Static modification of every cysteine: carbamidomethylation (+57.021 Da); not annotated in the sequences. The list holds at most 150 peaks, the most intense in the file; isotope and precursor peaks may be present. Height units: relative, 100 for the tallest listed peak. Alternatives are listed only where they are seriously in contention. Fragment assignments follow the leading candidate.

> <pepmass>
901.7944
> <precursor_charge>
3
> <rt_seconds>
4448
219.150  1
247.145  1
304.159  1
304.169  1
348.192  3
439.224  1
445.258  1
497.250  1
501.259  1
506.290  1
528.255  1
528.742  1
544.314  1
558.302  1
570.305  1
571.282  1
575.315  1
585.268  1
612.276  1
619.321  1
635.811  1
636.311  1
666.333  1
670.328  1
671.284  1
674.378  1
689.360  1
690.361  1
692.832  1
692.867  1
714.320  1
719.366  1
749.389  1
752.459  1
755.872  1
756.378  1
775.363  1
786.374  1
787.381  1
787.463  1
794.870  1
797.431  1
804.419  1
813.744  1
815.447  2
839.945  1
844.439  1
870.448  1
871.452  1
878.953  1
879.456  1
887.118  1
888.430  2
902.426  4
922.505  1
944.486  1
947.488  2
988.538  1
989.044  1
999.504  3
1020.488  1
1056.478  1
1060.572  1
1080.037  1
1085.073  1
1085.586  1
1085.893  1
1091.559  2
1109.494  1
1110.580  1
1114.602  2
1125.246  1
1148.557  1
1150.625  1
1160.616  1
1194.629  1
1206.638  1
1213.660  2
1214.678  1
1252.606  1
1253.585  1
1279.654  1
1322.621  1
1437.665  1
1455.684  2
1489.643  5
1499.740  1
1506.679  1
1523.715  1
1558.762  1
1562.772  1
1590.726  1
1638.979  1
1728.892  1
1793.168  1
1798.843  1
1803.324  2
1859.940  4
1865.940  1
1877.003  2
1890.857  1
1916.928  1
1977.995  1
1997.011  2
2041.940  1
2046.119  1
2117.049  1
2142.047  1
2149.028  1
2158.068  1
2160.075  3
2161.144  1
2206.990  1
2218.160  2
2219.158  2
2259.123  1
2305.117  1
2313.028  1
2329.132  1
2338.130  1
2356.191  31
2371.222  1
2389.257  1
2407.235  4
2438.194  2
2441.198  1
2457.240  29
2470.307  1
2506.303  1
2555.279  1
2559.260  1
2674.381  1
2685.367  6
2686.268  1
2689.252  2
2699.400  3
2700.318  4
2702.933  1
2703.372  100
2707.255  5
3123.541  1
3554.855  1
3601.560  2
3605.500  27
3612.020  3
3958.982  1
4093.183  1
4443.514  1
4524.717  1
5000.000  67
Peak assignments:
p: 2703.372
y21: 2356.191
y22: 2457.240
y17: 1859.940
y19: 2160.075
b3: 348.192
y18: 1997.011
y8: 947.488
b7: 844.439
y20: 2259.123
b21: 2371.222
b2: 247.145
y14: 1562.772
y9: 1060.572
b16-NH3++: 870.448
b13: 1499.740
b5: 544.314
b6-H2O: 689.360
int(PVYH): 497.250
y19-H2O: 2142.047
b12++: 692.867
y7: 787.463
a2: 219.150
b17: 1916.928
b6-H2O 13C: 690.361
y6: 674.378
b16++: 878.953
Assignment: FVTPVYHPSIKDDGSICLDLLGEK
ID confidence: highly likely, 90%
Mods: only the fixed ones
Chemical formula: C122H191N29O38S
Mass error: -0.4 ppm
Share of listed intensity explained: 47%
Bonds covered: 14 of 23
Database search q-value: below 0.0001
Order not fixed by the main ion series: F1-V2, P8-I10, K11-D12, G14-S15, D19-L21, G22-K24

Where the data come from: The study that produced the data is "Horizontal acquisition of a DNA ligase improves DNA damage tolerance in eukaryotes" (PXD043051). Sampled organism(s): Adineta vaga. Sample details: material: whole animal soluble protein extract. Enzyme used for proteolysis: trypsin. Spectra from timsTOF Pro.